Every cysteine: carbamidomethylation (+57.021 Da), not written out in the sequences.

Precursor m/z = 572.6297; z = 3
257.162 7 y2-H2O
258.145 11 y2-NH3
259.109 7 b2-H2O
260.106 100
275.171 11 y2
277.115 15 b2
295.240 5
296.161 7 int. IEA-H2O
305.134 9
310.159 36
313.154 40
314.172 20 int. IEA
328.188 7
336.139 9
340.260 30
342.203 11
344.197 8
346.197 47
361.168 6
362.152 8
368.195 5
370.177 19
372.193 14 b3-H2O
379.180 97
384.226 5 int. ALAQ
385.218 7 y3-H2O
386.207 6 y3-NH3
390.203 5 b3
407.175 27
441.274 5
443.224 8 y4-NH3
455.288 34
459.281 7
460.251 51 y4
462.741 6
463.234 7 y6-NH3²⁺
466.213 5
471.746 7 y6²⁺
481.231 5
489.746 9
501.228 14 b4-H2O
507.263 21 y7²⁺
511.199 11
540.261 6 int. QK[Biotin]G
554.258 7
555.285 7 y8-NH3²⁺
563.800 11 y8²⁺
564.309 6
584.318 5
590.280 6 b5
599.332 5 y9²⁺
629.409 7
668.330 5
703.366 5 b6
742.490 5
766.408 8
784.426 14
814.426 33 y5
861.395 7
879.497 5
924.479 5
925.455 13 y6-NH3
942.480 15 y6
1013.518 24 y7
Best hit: EFIEALAQK[Biotin]GQQK
ID confidence: 0.90
Also possible: none in contention
Share of listed intensity explained: 36%; Cleavages seen: 9 of 12; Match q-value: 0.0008

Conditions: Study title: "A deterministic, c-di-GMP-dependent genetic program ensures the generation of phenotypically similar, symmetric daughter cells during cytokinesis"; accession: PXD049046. In terms of species, the sample is from Myxococcus xanthus. Sample conditions: material: cells; treatment: biotin 100 µM and cephalexin 35 µg/ml; time: 4 h; medium: 1% CTT liquid medium; extract: streptavidin enrichment of biotinylated proteins, on-bead tryptic digest. The proteins were cleaved with trypsin. Recorded with HCD fragmentation (instrument: Orbitrap Exploris 480).